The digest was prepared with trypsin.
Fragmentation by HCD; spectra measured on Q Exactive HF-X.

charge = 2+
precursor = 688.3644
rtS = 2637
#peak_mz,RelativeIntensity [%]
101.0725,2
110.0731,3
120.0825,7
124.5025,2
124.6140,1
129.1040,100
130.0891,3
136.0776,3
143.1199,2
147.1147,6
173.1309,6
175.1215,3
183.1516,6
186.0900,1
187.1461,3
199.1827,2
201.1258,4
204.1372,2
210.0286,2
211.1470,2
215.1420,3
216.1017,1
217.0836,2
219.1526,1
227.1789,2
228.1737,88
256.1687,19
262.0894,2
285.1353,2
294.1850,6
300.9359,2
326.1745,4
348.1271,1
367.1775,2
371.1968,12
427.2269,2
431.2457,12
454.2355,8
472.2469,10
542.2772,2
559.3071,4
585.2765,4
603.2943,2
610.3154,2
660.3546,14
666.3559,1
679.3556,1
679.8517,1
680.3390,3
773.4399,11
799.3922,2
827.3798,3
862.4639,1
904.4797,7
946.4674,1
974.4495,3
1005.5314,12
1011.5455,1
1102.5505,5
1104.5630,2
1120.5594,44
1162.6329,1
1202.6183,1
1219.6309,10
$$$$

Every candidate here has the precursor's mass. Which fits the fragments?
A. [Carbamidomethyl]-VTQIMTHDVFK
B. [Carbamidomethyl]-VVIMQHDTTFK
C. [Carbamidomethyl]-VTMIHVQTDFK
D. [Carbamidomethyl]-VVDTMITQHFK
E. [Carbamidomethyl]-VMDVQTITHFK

Candidate D.

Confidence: 85%
Peak annotations: y1 +K = 147.1147, y2 +F = 294.1850, y3 +H = 431.2457, y4 +Q = 559.3071, y5 +T = 660.3546, y6 +I = 773.4399, y7 +M = 904.4797, y8 +T = 1005.5314, y9 +D = 1120.5594, y10 +V = 1219.6309, y10 2+ = 610.3154, b2 +[Carbamidomethyl]-VV = 256.1687, b3 +D = 371.1968, b4 +T = 472.2469, b5 +M = 603.2943, y1-NH3 = 130.0891, y4-NH3 = 542.2772, y9-H2O = 1102.5505, b4-H2O = 454.2355, b5-H2O = 585.2765, a1 = 129.1040, a2 = 228.1737, precursor-H2O 2+ = 679.3556, precursor-NH3 2+ = 679.8517, internal IT-CO = 187.1461, internal IT = 215.1420, internal DT = 217.0836, internal DTM = 348.1271, internal TQH = 367.1775, immonium Q = 101.0725, immonium H = 110.0731, immonium F = 120.0825